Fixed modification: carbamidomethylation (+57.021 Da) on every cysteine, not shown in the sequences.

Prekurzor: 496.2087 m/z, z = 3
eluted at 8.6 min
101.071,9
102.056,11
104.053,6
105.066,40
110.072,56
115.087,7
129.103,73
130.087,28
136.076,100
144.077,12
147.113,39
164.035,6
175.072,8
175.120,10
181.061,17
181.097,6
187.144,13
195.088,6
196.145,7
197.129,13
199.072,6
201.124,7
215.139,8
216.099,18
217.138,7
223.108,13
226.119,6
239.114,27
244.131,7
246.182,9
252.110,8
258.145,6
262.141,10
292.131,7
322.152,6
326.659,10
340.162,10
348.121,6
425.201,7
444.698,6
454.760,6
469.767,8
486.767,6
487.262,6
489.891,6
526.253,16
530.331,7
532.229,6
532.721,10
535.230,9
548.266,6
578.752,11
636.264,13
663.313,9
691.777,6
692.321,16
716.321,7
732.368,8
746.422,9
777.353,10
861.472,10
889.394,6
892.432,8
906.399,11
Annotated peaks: y1 +K 147.11; y2 +D 262.14; y3 +Y 425.20; y4 +T 526.25; y5 +H 663.31; y6 +N 777.35; y7 +E 906.40; y8^2 +Y 535.23; y9^2 +S 578.75; y10^2 +D 636.26; b2 +SQ 216.10; y1-H2O 129.10; y1-NH3 130.09; y2-H2O 244.13; y7-H2O^2 444.70; y11-NH3^2 691.78; b2-NH3 199.07; int HT 239.11; int NH 252.11; Imm-Q 101.07; Imm-E 102.06; Imm-H 110.07; Imm-Y 136.08
Candidates, best first:
1. SQDSYENHTYDK 99%
Mods: none
Formula: C62H87N17O26
Calculated monoisotopic mass: 1485.6008 Da
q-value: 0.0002
Protein match: Regulator of chromosome condensation, putative (PF3D7_0711500, C0H4M6)
Residues: 175-186
Protein's organism: Plasmodium falciparum
Order not shown by the fragments: S1-Q2

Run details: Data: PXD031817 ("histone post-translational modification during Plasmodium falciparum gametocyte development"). The analysed material came from Plasmodium falciparum 3D7. Sample conditions: strain: 3D7; material: gametocytes; extract: acid-extracted histones, in-gel digest. The sample was digested using trypsin. Instrument for these spectra: Q Exactive Plus.